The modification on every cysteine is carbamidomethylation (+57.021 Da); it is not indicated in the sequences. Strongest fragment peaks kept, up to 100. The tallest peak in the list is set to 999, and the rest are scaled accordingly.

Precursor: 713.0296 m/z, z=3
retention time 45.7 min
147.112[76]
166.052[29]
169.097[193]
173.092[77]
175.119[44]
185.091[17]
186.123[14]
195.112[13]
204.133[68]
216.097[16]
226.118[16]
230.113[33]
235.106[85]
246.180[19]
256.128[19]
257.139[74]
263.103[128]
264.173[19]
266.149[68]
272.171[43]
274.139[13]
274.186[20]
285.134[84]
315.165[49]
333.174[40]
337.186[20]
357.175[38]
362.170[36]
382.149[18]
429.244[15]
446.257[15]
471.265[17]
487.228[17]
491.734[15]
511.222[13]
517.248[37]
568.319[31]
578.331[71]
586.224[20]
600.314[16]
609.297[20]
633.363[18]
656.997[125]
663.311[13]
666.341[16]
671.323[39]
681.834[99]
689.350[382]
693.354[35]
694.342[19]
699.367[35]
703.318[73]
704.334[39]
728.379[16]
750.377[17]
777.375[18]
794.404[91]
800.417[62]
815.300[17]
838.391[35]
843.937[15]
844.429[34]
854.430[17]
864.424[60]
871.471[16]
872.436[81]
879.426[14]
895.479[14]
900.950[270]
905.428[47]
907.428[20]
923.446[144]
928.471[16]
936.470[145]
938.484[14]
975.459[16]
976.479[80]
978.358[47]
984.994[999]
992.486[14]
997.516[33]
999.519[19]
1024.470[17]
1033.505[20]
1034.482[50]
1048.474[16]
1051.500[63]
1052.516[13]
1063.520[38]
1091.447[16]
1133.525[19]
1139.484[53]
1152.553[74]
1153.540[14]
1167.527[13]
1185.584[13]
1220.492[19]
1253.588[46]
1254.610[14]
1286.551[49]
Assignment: APPAGGSGSSAAAAAAAGGTEVRPR
ID confidence: high, 99%
Molecular formula: C87H145N31O32 | Monoisotopic mass: 2136.0672 Da | Precursor error: -0.1 ppm | Bonds covered: 11 of 24 | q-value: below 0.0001 | Stretches of unproven order: G6-S7, G8-S9, S10-A17, G18-E21, V22-R23
Assignments:
y1: 175.119
y2: 272.171
y4^2: 264.173
y8: 871.471
y16^2: 728.379
y18^2: 800.417
y20^2: 872.436
y21^2: 900.950
y22^2: 936.470
y23^2: 984.994
y23^3: 656.997
y24^3: 689.350
b2: 169.097
b3: 266.149
b4: 337.186
y23-17^2: 976.479
internal GGT: 216.097
internal PAG: 226.118
internal SAA: 230.113

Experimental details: Derived from Mus musculus. Sample details: material: whole brain; genotype: wild type (Grb2 fl/fl control). Protease used: trypsin. Precursors were fragmented using HCD; instrument: Q Exactive Plus.